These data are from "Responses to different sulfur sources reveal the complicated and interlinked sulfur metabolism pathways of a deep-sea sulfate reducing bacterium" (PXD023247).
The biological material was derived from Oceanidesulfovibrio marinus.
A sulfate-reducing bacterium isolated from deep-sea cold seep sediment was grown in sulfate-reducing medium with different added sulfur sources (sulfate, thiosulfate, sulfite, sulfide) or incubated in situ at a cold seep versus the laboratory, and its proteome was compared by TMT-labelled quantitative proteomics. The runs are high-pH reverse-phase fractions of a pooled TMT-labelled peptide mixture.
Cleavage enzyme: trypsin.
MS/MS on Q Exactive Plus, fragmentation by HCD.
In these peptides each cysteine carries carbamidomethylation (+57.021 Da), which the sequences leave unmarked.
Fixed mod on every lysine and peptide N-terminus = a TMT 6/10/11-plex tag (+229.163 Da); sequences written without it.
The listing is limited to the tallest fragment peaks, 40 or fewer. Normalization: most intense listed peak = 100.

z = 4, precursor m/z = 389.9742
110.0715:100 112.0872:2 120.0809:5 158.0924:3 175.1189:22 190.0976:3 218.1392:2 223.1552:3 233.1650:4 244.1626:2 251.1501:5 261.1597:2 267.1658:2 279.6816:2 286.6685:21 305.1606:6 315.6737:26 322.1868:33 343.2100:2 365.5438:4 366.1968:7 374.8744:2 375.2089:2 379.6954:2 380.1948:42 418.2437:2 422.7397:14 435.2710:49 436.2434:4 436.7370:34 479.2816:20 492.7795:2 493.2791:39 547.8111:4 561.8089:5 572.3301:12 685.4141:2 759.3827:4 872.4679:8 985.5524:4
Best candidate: REDELLHLFR
Confidence: firm
Modified residues: only the fixed ones | Mass error: +0.2 ppm | Explained intensity: 87% | Bond coverage: 7 of 9 | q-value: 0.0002 | Precursor neutral mass: 1555.868 Da | Residues whose order the peaks leave open: R1-D3
Peak assignments: y1 175.1189, y2 322.1868, y3 435.2710, y3^2 218.1392, y4 572.3301, y4^2 286.6685, y5 685.4141, y5^2 343.2100, b3^2 315.6737, b4 759.3827, b4^2 380.1948, b5 872.4679, b5^2 436.7370, b6 985.5524, b6^2 493.2791, b7^2 561.8089, b7^3 374.8744, y1-17 158.0924, y2-17 305.1606, y3-17 418.2437, internal LH-28 223.1552, internal LF-28 233.1650, internal LH 251.1501, internal LF 261.1597, immonium H 110.0715, immonium R-17 112.0872, immonium F 120.0809, b7^3+i 375.2089